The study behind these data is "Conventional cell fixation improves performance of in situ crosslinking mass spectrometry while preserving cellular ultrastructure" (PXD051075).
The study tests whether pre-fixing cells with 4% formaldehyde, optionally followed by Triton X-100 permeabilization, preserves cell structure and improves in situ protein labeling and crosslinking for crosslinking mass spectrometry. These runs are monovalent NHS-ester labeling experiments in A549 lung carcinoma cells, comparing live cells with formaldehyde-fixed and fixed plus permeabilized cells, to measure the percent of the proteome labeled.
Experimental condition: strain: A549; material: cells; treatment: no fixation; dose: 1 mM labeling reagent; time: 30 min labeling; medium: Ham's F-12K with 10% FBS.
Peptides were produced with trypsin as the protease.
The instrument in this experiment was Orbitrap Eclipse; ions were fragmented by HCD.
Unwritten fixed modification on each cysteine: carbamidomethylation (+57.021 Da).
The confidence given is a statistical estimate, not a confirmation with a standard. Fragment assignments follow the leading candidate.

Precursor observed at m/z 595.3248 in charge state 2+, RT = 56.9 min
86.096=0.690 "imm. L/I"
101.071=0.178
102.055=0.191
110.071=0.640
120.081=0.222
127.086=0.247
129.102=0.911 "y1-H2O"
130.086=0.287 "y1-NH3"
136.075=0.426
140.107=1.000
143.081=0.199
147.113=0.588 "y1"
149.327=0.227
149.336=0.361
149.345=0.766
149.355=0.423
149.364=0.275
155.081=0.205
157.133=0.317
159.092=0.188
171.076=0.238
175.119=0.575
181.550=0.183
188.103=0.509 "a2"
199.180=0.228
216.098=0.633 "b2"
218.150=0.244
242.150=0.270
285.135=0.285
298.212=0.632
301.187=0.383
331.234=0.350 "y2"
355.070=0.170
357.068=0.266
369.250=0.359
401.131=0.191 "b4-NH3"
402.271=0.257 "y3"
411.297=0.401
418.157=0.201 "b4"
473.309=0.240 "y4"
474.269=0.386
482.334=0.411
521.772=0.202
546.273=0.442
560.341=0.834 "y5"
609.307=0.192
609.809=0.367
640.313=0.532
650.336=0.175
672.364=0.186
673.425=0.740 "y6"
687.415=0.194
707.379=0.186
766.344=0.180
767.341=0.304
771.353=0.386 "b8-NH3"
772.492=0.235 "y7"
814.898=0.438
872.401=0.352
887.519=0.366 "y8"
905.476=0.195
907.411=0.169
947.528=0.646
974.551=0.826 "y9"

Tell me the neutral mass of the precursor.
Take the m/z, subtract 1.00728, multiply what remains by 2, and you get 1188.635 Da.

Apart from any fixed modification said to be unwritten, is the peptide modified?
The answer is yes: propionylation on K10.

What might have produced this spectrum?
NTSDVISAAK(prop)K
P(correct): 90%
Close rivals: none found

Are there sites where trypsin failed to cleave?
No, none.